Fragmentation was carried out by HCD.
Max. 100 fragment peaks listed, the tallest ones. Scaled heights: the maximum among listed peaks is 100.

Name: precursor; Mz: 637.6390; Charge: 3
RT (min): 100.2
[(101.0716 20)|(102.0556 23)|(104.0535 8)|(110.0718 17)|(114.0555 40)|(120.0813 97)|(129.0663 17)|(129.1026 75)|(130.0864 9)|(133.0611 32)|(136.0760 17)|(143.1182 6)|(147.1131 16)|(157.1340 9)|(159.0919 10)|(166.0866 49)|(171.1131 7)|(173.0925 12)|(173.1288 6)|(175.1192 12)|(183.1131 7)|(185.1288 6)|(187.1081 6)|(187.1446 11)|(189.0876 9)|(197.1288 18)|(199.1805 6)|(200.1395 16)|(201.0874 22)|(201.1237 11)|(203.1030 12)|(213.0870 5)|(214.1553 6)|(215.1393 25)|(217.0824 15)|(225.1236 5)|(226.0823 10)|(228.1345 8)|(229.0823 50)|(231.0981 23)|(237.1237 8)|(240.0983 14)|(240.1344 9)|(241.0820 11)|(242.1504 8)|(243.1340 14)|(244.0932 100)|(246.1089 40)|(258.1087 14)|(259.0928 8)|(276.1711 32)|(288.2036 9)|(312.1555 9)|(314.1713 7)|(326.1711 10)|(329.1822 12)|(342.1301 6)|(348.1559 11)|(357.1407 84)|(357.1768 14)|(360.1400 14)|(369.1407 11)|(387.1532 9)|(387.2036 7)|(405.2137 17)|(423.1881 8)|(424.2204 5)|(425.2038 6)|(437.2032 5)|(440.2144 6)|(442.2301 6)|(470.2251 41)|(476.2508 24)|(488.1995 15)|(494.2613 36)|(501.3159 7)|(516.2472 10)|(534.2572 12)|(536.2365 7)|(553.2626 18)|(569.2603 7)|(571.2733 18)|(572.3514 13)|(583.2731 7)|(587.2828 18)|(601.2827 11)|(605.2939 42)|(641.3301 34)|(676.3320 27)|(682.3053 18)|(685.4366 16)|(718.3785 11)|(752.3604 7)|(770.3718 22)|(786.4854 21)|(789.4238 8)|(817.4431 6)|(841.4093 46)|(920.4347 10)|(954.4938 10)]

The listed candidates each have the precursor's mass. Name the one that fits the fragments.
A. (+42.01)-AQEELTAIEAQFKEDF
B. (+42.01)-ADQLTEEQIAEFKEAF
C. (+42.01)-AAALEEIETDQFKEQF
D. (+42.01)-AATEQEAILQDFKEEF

(+42.01)-ADQLTEEQIAEFKEAF (B).

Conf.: 0.99
Labelled peaks:
ion	m/z
y1 +F	166.0866
y2 +A	237.1237
y4 +KE	494.2613
y5 +F	641.3301
y6 +E	770.3718
y7 +A	841.4093
y8 +I	954.4938
b1 +(+42.01)-A	114.0555
b2 +D	229.0823
b3 +Q	357.1407
b4 +L	470.2251
b5 +T	571.2733
y3-H2O	348.1559
y4-H2O	476.2508
y6-H2O	752.3604
b5-H2O	553.2626
b6-H2O	682.3053
a2	201.0874
a4	442.2301
int IAE	314.1713
int KEA	329.1822
int TEE-H2O	342.1301
int DQL	357.1768
int TEE	360.1400
int EEQ-H2O	369.1407
int EEQ	387.1532
int EFK-H2O	387.2036
int EFK	405.2137
int TEEQ	488.1995
int EFKE	534.2572
imm(Q)	101.0716
imm(E)	102.0556
imm(F)	120.0813